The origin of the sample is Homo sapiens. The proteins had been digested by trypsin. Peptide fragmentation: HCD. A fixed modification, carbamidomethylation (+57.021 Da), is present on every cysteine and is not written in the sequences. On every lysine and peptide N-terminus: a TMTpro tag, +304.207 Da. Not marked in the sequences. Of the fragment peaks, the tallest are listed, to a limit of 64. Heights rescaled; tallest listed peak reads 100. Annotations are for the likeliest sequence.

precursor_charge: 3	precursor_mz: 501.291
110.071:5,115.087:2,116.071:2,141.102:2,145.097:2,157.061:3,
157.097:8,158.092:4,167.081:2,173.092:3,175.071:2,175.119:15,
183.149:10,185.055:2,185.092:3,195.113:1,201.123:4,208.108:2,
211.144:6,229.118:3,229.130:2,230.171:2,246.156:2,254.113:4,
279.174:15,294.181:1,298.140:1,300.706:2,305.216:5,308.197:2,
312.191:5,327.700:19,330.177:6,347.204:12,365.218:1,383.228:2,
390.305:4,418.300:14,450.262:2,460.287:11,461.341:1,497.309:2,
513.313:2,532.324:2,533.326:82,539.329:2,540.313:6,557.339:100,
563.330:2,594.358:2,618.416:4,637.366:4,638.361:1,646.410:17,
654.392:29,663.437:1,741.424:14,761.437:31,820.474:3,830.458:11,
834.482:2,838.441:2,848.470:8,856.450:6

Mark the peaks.
175.12 = y1 | 246.16 = y2 | 347.20 = y3 | 460.29 = y4 | 557.34 = y5 | 279.17 = y5^2 | 654.39 = y6 | 327.70 = y6^2 | 741.42 = y7 | 856.45 = y8 | 418.30 = b1 | 533.33 = b2 | 646.41 = b3 | 761.44 = b4 | 848.47 = b5 | 158.09 = y1-NH3 | 229.13 = y2-NH3 | 330.18 = y3-NH3 | 539.33 = y5-H2O | 540.31 = y5-NH3 | 637.37 = y6-NH3 | 838.44 = y8-H2O | 830.46 = b5-H2O | 390.31 = a1 | 618.42 = a3 | 820.47 = a5 | 145.10 = internal TA-CO | 157.10 = internal SP-CO | 167.08 = internal SP-H2O | 173.09 = internal TA | 183.15 = internal PI-CO | 185.09 = internal SP | 195.11 = internal PP | 201.12 = internal DI-CO | 211.14 = internal PI | 229.12 = internal DI | 294.18 = internal PIT-H2O | 308.20 = internal PPI | 312.19 = internal PIT | 383.23 = internal PITA | 305.22 = cleaved tag

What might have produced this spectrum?
1) LDIDSPPITAR [confident, 99%]

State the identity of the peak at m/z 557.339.
m/z 557.339: y5, the last 5 residues (PITAR), charge 1+.

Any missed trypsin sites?
None present.

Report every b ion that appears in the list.
b1, b2, b3, b4 and b5.